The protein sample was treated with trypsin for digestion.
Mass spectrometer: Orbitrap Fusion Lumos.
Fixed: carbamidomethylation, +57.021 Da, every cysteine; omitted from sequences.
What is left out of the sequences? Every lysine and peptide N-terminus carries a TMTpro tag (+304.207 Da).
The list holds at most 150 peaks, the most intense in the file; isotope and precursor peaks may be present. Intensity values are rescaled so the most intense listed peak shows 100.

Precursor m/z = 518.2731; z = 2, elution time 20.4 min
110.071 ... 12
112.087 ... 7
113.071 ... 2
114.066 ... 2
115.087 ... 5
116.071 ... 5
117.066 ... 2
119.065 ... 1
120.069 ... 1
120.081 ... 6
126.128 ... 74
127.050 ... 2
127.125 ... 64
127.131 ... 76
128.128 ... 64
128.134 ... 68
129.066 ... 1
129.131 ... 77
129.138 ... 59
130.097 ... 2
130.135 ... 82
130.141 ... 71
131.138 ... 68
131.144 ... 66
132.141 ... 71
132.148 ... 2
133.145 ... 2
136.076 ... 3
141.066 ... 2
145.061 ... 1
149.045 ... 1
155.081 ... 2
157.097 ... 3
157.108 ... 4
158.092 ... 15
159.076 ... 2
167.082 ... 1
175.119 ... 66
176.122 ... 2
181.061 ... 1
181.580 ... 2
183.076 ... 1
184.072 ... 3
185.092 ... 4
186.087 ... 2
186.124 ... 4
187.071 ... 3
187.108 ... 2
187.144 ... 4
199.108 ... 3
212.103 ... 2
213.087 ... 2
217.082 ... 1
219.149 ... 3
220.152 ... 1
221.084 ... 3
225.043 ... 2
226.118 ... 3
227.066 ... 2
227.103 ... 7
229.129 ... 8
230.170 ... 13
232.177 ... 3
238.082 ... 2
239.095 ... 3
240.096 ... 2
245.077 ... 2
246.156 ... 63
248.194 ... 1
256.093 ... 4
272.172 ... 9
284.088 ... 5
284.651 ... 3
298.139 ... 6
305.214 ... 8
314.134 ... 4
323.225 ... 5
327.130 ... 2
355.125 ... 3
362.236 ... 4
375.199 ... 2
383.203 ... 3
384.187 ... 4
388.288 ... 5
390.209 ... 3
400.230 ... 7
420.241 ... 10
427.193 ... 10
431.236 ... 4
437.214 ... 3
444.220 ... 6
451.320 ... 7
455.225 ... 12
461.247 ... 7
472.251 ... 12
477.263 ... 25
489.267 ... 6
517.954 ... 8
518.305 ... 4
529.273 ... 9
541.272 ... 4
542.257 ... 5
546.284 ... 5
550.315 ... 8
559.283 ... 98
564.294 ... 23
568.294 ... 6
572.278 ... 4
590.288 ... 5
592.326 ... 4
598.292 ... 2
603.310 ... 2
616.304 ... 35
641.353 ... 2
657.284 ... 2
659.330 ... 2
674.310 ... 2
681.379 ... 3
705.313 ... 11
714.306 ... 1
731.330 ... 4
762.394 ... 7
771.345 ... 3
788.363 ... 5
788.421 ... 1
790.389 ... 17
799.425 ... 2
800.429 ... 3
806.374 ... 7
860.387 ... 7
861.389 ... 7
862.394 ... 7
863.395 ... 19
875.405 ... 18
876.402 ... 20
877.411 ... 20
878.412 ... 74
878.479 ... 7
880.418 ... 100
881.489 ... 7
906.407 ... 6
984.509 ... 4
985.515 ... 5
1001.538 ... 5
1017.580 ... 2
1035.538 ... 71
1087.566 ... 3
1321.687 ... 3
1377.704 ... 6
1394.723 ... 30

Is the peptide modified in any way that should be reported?
No, none to report.

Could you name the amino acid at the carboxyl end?
Arginine, R.

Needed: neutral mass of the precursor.
Evaluating 2 × (m/z − 1.00728) gives 1034.532 Da.

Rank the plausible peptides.
GDSPEAR (0.99)

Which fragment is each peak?
y5 = 559.283, reporter = 130.135, reporter = 129.131, reporter = 127.131, reporter = 126.128, prec = 1035.538, reporter = 132.141, reporter = 130.141, reporter = 128.134, reporter = 131.138, reporter = 131.144, y1 = 175.119, reporter = 128.128, reporter = 127.125, y2 = 246.156, reporter = 129.138, b2 = 477.263, b3 = 564.294, b5 = 790.389, y1-17 = 158.092, y4 = 472.251, y4-17 = 455.225, y2-17 = 229.129, tag ion = 305.214, immonium R-17 = 112.087, a5 = 762.394, internal PEA = 298.139, b3-18 = 546.284, y5-17 = 542.257, y1-18 = 157.108, y5-18 = 541.272, internal SPE = 314.134, b1 = 362.236, y6 = 674.310, y6-17 = 657.284, reporter = 132.148, y1+i = 176.122, y3 = 375.199, reporter = 133.145